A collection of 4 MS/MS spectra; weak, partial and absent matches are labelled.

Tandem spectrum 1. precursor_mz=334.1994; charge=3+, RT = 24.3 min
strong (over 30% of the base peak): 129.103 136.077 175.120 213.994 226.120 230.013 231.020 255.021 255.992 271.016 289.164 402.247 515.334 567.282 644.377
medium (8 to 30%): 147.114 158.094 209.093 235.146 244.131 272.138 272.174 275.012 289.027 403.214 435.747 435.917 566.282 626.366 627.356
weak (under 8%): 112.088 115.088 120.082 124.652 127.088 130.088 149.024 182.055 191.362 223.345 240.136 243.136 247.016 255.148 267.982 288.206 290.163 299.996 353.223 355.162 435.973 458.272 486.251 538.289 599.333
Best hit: KQ[+0.9840]VEILNR - 75%; or IDKELINR - 25%
More than one peptide fits the precursor and some of the fragments.
Measured neutral mass: 999.576 Da
What each peak is, assuming the first: imm. R-NH3 (112.088), y_1-NH3+ (158.094), y_1+ (175.120), b_2-H2O+ (240.136), y_2-NH3+ (272.138), y_2+ (289.164), y_3+ (402.247), y_4+ (515.334), y_5-H2O+ (626.366), y_5-NH3+ (627.356), y_5+ (644.377)

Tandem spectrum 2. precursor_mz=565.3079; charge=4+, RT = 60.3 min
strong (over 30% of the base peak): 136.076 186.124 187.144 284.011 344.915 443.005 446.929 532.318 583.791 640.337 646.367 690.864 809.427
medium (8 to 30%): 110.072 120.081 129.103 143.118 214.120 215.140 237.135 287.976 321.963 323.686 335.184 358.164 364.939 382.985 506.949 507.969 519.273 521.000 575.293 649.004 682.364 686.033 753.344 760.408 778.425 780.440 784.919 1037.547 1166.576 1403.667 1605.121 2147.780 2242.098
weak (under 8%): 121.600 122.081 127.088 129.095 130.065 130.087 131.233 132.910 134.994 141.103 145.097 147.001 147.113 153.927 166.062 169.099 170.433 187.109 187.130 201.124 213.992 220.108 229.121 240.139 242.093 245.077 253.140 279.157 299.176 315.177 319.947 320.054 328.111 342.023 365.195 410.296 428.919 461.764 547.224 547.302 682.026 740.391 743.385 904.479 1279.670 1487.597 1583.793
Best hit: N[+0.9840]VVHQLSVTLEDLYNGVTKK - 40%; or NVVHQ[+0.9840]LSVTLEDLYNGVTKK - 30%; or NVVHQLSVTLEDLYNGVTKK as its M+1 isotope - 20%
Measured neutral mass: 2257.202 Da
What each peak is, assuming the first: imm. H (110.072), y_1-NH3+ (130.087), imm. Y (136.076), y_1+ (147.113), a_2+ (187.109), y_6-NH3++ (315.177), y_8++ (461.764), y_9++ (519.273), y_10-NH3++ (575.293), y_10++ (583.791), y_11++ (640.337), y_17+++ (649.004), y_18+++ (682.026), y_18+++ isotope (682.364), y_12++ (690.864), y_13++ (740.391), y_16++ (904.479), y_9+ (1037.547), y_10+ (1166.576), y_11+ (1279.670)

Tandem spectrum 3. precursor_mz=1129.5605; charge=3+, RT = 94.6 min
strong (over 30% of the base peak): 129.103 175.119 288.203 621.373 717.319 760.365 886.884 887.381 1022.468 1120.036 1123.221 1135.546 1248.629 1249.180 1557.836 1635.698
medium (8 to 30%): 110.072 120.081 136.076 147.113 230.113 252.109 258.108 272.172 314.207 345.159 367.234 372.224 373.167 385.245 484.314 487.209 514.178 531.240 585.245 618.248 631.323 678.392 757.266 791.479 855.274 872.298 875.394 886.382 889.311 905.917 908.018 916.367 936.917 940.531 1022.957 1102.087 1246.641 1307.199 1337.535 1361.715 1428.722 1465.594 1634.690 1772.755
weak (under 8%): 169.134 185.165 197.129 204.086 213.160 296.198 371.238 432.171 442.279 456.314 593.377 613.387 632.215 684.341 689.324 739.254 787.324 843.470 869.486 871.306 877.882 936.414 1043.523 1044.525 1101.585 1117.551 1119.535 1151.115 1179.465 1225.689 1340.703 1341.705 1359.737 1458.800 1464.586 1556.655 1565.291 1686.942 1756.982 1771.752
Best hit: QEGTDNEDPVVC[+57.0215]LDKKPVIIIFDEPMDIR as its M+1 isotope - 90%
Modifications: carbamidomethylation on C12 | Molecular formula: C147H237N37O50S2 | Measured neutral mass: 3385.660 Da (M+1 peak)
What each peak is: imm. F (120.081), y_1+ (175.119), a_2+ (230.113), b_2+ (258.108), y_2+ (288.203), internal PVV (296.198), internal DKK (372.224), b_5-NH3+ (514.178), y_5+ (631.323), internal PVVC[+57.0215]LD (684.341), b_7-NH3+ (757.266), y_6+ (760.365), y_14++ (843.470), b_8-H2O+ (871.306), b_8-NH3+ (872.298), y_7+ (875.394), b_8+ (889.311), b_16-H2O++ (905.917), y_8+ (1022.468), y_27+++ (1043.523), y_18++ (1101.585), y_18++ isotope (1102.087), p-H2O+++ (1123.221), y_9+ (1135.546), y_19++ (1151.115), y_10+ (1248.629), y_21++ (1249.180), y_11+ (1361.715), y_13+ (1557.836)

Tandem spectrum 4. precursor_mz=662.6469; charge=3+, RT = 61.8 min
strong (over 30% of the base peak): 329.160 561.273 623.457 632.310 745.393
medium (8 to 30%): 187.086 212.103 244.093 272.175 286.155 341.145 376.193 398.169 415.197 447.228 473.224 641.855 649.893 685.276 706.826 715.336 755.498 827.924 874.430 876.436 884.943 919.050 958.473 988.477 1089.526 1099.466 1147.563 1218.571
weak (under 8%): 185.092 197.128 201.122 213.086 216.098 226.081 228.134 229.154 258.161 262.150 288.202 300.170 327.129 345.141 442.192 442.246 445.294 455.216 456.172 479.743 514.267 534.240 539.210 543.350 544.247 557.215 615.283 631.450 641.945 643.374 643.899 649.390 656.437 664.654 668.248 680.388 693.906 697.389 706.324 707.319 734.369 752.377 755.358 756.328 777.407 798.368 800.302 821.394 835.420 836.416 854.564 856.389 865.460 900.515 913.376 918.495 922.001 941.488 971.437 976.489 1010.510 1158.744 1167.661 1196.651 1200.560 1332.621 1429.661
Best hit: [+43.0058]-VWLDPNETNEIANANSR - 99%
Modifications: carbamylation on the N-terminus | Molecular formula: C83H128N26O31 | Measured neutral mass: 1984.919 Da
What each peak is: y_2+ (262.150), internal DPN (327.129), b_2+ (329.160), internal PNE (341.145), internal NET (345.141), y_3+ (376.193), internal WLD (415.197), internal PNET (442.192), b_3+ (442.246), y_4+ (447.228), internal DPNE (456.172), y_5-NH3+ (544.247), y_5+ (561.273), y_6-NH3+ (615.283), y_6+ (632.310), internal PNETNE (685.276), y_13-H2O++ (706.324), y_13-NH3++ (706.826), y_13++ (715.336), y_7+ (745.393), y_8+ (874.430), y_9+ (988.477), y_10+ (1089.526), y_11-H2O+ (1200.560), y_11+ (1218.571), y_12+ (1332.621), y_13+ (1429.661)

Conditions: Organism: Homo sapiens. Proteolytic enzyme: trypsin. The peptide ions were fragmented by HCD.